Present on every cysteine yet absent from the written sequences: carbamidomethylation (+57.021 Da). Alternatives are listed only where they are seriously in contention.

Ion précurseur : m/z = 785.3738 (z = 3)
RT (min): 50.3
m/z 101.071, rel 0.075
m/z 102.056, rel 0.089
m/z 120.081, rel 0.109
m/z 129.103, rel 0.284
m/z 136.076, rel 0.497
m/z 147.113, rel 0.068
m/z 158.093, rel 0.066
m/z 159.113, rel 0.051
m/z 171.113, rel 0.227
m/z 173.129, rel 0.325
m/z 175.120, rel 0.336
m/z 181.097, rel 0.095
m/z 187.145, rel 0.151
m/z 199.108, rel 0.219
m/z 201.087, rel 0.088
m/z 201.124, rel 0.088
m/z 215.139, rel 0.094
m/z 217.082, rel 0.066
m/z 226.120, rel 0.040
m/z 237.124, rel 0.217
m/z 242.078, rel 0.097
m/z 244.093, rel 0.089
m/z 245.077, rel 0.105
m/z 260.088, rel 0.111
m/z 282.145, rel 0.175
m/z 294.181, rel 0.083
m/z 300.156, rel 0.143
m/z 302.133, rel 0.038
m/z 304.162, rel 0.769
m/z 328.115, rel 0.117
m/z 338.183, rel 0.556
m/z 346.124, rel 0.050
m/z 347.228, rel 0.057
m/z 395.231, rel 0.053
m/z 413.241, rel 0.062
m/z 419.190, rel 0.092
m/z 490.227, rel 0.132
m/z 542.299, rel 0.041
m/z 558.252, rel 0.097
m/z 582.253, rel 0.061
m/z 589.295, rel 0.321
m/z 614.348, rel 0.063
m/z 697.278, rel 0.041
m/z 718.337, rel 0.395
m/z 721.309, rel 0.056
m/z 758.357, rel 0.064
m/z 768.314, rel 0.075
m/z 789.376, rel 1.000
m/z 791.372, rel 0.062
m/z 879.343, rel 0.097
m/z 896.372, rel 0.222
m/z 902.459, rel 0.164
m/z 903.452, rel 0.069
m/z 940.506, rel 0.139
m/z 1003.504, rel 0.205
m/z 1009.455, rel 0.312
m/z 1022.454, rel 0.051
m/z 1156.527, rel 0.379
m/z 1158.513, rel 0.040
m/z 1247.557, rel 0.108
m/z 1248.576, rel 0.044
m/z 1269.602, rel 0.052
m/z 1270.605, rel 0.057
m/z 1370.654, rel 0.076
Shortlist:
#1 SIKNEGEYSVDETIAEVADER, probability 0.99
Mods: none
Formula: C98H156N26O41
Calculated monoisotopic mass: 2353.0921 Da
Error: +3.2 ppm
Matched intensity: 54%
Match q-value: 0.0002
Protein match: V-type ATP synthase alpha chain (atpA, S6A0N7)
Location: 165-185
Measured neutral mass: 2353.100 Da
Peak annotations: 102.06 Imm-E, 136.08 Imm-Y, 158.09 y1-NH3, 171.11 int. VA, 173.13 a2, 175.12 y1, 187.15 int. TI-CO, 201.09 int. AE, 201.12 b2, 215.14 int. TI, 217.08 int. DE-CO, 244.09 int. NE, 245.08 int. DE, 302.13 int. SVD, 304.16 y2, 328.12 int. DET-H2O, 346.12 int. DET, 419.19 y3, 490.23 y4, 589.30 y5, 718.34 y6, 789.38 y7, 902.46 y8, 1003.50 y9
Apparently also in the isolation window: TPTLFIQADEDYR, 2+, precursor 784.88. Ions: 199.11 b2, 300.16 b3, 338.18 y2, 413.24 b4, 582.25 y4, 697.28 y5, 768.31 y6, 896.37 y7, 1009.46 y8, 1156.53 y9, 1370.65 y11

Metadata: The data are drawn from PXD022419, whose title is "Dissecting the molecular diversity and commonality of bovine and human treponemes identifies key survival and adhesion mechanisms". Experimental condition: organism: Treponema pedis; material: cell pellet. Protein digestion was performed with trypsin. Data acquired on Q Exactive.